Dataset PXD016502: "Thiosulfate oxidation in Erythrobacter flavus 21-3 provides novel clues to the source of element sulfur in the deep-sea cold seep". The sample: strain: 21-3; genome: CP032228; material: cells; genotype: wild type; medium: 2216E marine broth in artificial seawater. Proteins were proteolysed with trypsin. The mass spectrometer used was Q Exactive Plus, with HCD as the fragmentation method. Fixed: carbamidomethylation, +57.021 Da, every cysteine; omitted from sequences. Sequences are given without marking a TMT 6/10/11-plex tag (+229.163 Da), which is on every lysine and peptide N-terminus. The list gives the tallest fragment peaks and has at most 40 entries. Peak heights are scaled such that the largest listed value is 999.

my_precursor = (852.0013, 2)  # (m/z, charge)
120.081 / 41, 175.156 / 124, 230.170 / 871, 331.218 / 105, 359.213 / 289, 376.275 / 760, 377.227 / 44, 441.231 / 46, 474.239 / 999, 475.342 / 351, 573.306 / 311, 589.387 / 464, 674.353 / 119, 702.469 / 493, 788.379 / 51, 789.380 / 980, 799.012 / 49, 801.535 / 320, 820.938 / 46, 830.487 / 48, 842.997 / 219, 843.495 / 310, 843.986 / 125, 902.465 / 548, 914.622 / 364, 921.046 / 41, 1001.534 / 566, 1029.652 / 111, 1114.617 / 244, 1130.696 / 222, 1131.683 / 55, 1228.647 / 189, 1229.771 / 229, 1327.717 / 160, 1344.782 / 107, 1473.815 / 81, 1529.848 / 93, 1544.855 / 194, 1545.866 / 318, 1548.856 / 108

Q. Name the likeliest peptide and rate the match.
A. {"EDVTDIVLNVK": 0.99}

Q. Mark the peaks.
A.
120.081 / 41 unassigned, 175.156 / 124 unassigned, 230.170 / 871 intact tag, 331.218 / 105 a1, 359.213 / 289 b1, 376.275 / 760 y1, 377.227 / 44 unassigned, 441.231 / 46 unassigned, 474.239 / 999 b2, 475.342 / 351 y2, 573.306 / 311 b3, 589.387 / 464 y3, 674.353 / 119 b4, 702.469 / 493 y4, 788.379 / 51 unassigned, 789.380 / 980 b5, 799.012 / 49 unassigned, 801.535 / 320 y5, 820.938 / 46 unassigned, 830.487 / 48 unassigned, 842.997 / 219 parent-H2O^2+, 843.495 / 310 parent-NH3^2+, 843.986 / 125 unassigned, 902.465 / 548 b6, 914.622 / 364 y6, 921.046 / 41 unassigned, 1001.534 / 566 b7, 1029.652 / 111 y7, 1114.617 / 244 b8, 1130.696 / 222 y8, 1131.683 / 55 unassigned, 1228.647 / 189 b9, 1229.771 / 229 y9, 1327.717 / 160 b10, 1344.782 / 107 y10, 1473.815 / 81 unassigned, 1529.848 / 93 unassigned, 1544.855 / 194 unassigned, 1545.866 / 318 unassigned, 1548.856 / 108 unassigned

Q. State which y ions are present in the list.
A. y1, y2, y3, y4, y5, y6, y7, y8, y9 and y10.